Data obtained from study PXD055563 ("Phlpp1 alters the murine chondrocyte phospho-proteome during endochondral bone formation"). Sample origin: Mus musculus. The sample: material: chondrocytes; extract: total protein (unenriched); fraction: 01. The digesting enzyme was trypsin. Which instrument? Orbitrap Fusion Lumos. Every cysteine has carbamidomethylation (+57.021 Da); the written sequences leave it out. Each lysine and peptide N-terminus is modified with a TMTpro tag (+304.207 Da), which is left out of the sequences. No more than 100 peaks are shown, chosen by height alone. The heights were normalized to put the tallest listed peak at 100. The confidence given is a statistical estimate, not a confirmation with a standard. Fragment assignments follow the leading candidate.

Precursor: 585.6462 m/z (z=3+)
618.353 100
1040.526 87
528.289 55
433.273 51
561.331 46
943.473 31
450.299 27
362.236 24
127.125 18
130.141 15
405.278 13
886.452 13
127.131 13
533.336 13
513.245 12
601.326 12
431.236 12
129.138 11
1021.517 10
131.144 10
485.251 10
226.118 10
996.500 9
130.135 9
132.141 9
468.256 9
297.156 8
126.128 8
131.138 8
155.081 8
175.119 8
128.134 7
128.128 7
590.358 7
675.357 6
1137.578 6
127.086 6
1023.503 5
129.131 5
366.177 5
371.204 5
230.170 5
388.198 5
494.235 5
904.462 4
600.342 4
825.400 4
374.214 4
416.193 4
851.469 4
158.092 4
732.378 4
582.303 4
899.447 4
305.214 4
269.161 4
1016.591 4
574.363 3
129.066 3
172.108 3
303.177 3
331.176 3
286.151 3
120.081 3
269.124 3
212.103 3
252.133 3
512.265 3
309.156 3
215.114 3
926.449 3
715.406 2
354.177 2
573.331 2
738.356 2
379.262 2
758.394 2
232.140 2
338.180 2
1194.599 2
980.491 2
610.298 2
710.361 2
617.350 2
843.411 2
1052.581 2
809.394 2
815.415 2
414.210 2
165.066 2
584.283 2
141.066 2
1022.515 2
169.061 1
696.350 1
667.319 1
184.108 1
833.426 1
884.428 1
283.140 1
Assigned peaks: -
Best match: no confident match
Precursor neutral mass: 1753.917 Da